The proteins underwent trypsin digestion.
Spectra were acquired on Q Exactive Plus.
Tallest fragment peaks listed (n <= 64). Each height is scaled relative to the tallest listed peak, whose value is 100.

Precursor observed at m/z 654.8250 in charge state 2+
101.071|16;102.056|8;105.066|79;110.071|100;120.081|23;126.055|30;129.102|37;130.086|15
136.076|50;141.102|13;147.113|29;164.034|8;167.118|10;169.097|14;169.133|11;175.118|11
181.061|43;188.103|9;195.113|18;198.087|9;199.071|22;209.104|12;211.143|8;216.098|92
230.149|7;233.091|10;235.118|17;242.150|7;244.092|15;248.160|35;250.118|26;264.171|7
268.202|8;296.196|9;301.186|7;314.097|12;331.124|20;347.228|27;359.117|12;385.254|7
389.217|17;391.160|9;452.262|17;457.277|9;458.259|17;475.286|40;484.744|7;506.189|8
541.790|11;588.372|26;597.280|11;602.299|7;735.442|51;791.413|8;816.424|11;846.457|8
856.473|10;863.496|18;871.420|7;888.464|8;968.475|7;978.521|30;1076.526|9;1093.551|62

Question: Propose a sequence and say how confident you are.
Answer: SQDDQFIQVTK
Confidence in the match: 0.99

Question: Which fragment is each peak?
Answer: immonium Q (101.071) | immonium F (120.081) | y(1)-18 (129.102) | y(1)-17 (130.086) | y(1) (147.113) | a(2) (188.103) | b(2)-18 (198.087) | b(2)-17 (199.071) | b(2) (216.098) | y(2)-18 (230.149) | int. IQ (242.150) | int. QD (244.092) | y(2) (248.160) | b(3)-17 (314.097) | b(3) (331.124) | y(3) (347.228) | int. QDD (359.117) | int. QFI (389.217) | int. DQF (391.160) | y(4)-18 (457.277) | y(4)-17 (458.259) | y(4) (475.286) | int. DDQF (506.189) | y(5) (588.372) | y(10)-18^2 (602.299) | y(6) (735.442) | y(7) (863.496) | y(8) (978.521) | y(9)-17 (1076.526) | y(9) (1093.551)